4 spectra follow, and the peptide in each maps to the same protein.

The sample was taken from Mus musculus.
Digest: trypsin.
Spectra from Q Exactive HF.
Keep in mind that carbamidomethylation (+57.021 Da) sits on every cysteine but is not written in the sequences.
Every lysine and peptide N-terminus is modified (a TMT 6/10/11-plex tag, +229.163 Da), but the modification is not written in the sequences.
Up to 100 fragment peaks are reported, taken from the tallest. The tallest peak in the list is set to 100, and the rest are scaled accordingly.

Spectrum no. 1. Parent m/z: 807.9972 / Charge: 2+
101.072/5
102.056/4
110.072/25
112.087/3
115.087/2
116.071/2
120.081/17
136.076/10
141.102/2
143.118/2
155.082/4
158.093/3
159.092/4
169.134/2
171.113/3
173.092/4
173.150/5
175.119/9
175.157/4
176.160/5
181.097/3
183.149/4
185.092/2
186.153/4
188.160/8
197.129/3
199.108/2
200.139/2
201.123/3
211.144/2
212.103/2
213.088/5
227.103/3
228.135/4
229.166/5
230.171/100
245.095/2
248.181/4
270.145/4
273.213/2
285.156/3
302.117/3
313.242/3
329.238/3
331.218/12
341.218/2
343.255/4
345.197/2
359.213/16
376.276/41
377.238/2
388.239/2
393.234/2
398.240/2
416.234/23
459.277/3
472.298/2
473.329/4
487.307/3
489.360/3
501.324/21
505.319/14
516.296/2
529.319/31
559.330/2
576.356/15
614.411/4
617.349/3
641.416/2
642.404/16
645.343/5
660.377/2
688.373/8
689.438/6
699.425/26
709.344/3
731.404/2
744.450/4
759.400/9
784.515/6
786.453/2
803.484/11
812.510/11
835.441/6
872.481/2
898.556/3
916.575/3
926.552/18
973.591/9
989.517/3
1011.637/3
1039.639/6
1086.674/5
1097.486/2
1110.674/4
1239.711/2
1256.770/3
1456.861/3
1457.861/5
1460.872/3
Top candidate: Q[+0.9840]GLLGINIAEK, probability 99%
What each peak is: 102.056 -> Imm-E, 143.118 -> internal GL-CO, 171.113 -> internal GL, 200.139 -> internal IN-CO, 228.135 -> internal IN, 230.171 -> cleaved tag, 285.156 -> internal GIN, 331.218 -> a1, 341.218 -> internal INI, 359.213 -> b1, 376.276 -> y1, 388.239 -> a2, 398.240 -> internal LGIN, 416.234 -> b2, 487.307 -> y2-H2O, 501.324 -> a3, 505.319 -> y2, 529.319 -> b3, 559.330 -> y3-NH3, 576.356 -> y3, 614.411 -> a4, 642.404 -> b4, 689.438 -> y4, 699.425 -> b5, 784.515 -> a6, 786.453 -> y5-NH3, 803.484 -> y5, 812.510 -> b6, 898.556 -> y6-H2O, 916.575 -> y6, 926.552 -> b7, 973.591 -> y7, 1011.637 -> a8, 1039.639 -> b8, 1086.674 -> y8, 1110.674 -> b9, 1239.711 -> b10, 1256.770 -> y10

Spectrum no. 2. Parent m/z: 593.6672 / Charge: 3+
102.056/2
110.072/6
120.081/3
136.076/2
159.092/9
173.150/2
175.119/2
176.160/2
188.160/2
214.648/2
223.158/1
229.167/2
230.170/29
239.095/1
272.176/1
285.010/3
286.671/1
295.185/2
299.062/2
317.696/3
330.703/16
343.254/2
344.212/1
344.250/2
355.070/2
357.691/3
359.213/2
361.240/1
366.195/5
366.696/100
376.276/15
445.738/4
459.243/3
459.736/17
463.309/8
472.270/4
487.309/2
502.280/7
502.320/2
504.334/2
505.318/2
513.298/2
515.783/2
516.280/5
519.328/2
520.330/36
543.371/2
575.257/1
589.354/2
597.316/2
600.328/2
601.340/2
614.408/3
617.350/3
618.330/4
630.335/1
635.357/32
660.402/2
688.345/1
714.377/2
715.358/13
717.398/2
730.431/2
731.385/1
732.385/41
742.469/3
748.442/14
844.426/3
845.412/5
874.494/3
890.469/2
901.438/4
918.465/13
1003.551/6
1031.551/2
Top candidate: RSGSDWILN[+0.9840]GSK, probability 99%
What each peak is: 159.092 -> Imm-W, 230.170 -> cleaved tag, 357.691 -> b5-H2O++, 366.696 -> b5++, 376.276 -> y1, 459.736 -> b6++, 463.309 -> y2, 502.320 -> y3-H2O, 513.298 -> b3-NH3, 516.280 -> b7++, 520.330 -> y3, 600.328 -> b4-NH3, 617.350 -> y4-H2O, 618.330 -> y4-NH3, 630.335 -> b9++, 635.357 -> y4, 714.377 -> b5-H2O, 715.358 -> b5-NH3, 730.431 -> y5-H2O, 732.385 -> b5, 748.442 -> y5, 890.469 -> a6, 901.438 -> b6-NH3, 918.465 -> b6, 1003.551 -> a7, 1031.551 -> b7

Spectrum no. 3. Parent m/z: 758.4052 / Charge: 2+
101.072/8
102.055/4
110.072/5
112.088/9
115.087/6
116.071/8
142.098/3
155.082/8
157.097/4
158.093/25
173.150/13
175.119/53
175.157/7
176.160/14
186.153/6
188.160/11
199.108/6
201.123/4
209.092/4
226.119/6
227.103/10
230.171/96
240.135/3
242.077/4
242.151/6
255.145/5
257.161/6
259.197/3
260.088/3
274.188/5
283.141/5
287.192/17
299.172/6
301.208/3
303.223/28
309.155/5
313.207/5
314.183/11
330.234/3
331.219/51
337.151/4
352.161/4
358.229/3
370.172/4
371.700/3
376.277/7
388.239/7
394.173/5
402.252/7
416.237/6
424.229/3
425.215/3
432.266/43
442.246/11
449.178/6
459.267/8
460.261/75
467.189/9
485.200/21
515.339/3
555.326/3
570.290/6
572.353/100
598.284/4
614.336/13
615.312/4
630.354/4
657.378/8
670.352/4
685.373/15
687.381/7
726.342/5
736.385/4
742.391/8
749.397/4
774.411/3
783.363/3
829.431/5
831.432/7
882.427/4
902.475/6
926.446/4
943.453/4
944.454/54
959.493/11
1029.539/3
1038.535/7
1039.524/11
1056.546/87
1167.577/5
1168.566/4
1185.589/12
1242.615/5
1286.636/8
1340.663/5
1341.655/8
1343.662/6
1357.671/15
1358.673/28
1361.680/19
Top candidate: TEPGAGSDLQGVR, probability 99%
What each peak is: 101.072 -> Imm-Q, 102.055 -> Imm-E, 112.088 -> Imm-R-NH3, 155.082 -> internal PG, 157.097 -> internal GV, 158.093 -> y1-NH3, 175.119 -> y1, 199.108 -> internal EP-CO, 209.092 -> internal EP-H2O, 226.119 -> internal PGA, 227.103 -> internal EP, 230.171 -> cleaved tag, 242.077 -> internal GSD-H2O, 242.151 -> internal LQ, 257.161 -> y2-NH3, 260.088 -> internal GSD, 274.188 -> y2, 283.141 -> internal PGAG, 299.172 -> internal LQG, 303.223 -> a1, 314.183 -> y3-NH3, 331.219 -> b1, 370.172 -> internal PGAGS, 432.266 -> a2, 442.246 -> b2-H2O, 459.267 -> y4, 460.261 -> b2, 485.200 -> internal PGAGSD, 555.326 -> y5-NH3, 572.353 -> y5, 614.336 -> b4, 657.378 -> a5, 670.352 -> y6-NH3, 685.373 -> b5, 687.381 -> y6, 742.391 -> b6, 749.397 -> prec-H2O++, 774.411 -> y7, 829.431 -> b7, 831.432 -> y8, 902.475 -> y9, 926.446 -> b8-H2O, 944.454 -> b8, 959.493 -> y10, 1038.535 -> y11-H2O, 1039.524 -> b9-H2O, 1056.546 -> y11, 1167.577 -> b10-H2O, 1168.566 -> b10-NH3, 1185.589 -> b10, 1242.615 -> b11

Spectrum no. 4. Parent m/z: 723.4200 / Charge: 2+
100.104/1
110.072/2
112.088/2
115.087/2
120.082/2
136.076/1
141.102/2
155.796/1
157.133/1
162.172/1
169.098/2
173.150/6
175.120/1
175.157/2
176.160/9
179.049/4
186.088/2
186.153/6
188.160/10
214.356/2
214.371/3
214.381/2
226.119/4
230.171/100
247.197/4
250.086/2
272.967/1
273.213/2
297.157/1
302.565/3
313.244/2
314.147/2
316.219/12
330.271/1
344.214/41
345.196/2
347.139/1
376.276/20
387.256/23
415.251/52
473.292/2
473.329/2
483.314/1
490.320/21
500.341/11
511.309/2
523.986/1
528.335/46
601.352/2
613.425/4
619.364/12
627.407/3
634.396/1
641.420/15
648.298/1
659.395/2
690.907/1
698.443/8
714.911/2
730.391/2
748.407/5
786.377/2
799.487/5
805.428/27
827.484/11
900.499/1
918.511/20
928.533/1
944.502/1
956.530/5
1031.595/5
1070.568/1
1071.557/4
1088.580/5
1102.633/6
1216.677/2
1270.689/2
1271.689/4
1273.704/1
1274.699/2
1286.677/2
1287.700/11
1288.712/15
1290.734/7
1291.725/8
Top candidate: NALLGEENK, probability 90%
What each peak is: 230.171 -> cleaved tag, 316.219 -> a1, 344.214 -> b1, 376.276 -> y1, 387.256 -> a2, 415.251 -> b2, 473.292 -> y2-NH3, 490.320 -> y2, 500.341 -> a3, 511.309 -> b3-NH3, 528.335 -> b3, 601.352 -> y3-H2O, 613.425 -> a4, 619.364 -> y3, 641.420 -> b4, 698.443 -> b5, 714.911 -> prec-NH3++, 730.391 -> y4-H2O, 748.407 -> y4, 799.487 -> a6, 805.428 -> y5, 827.484 -> b6, 900.499 -> y6-H2O, 918.511 -> y6, 928.533 -> a7, 956.530 -> b7, 1031.595 -> y7, 1070.568 -> b8, 1102.633 -> y8

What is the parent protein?
Long-chain specific acyl-CoA dehydrogenase, mitochondrial (Acadl, P51174).

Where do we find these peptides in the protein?
QGLLGINIAEK (96-106), TEPGAGSDLQGVR (173-185), RSGSDWILNGSK (190-201), NALLGEENK (271-279).

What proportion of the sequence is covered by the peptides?
In residues: 45 of 430, or 10%.